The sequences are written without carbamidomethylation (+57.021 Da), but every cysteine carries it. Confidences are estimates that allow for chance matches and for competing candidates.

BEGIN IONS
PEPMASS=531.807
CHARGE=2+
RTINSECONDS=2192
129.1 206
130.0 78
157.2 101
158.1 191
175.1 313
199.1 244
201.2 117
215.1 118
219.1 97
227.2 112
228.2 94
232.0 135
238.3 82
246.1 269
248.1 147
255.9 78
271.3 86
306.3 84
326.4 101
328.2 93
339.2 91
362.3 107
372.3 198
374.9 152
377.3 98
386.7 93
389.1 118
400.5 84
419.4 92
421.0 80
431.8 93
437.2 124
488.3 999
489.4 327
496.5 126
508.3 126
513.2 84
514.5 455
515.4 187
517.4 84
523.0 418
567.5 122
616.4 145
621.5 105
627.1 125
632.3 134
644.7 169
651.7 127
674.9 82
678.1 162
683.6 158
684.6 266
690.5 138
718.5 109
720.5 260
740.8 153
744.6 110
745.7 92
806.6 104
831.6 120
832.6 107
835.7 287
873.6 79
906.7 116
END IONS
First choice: ARDVLYLGR (0.99)
PTMs: none
Elemental formula: C47H79N15O13
Calculated mass: 1061.5982 Da
Matched intensity: 22%
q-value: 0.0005
Species: Methylorubrum extorquens
Stretches of unproven order: R2-D3
What each peak is:
- 157.2: y(1)-18
- 158.1: y(1)-17
- 175.1: y(1)
- 215.1: y(2)-17
- 232.0: y(2)
- 328.2: y(3)-17
- 496.5: y(8)^2
- 508.3: y(4)
- 523.0: p-18^2
- 621.5: y(5)
- 718.5: b(6)
- 720.5: y(6)
- 831.6: b(7)

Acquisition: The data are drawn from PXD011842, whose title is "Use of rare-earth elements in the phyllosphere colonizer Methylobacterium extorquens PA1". Sample source (organism): Methylorubrum extorquens PA1. Experimental condition: strain: PA1; material: bacterial cells. Cleavage enzyme: trypsin. Mass spectrometer: Orbitrap Fusion. Fragmentation method: HCD. Fragments were measured at unit resolution, so match them within 0.5 m/z.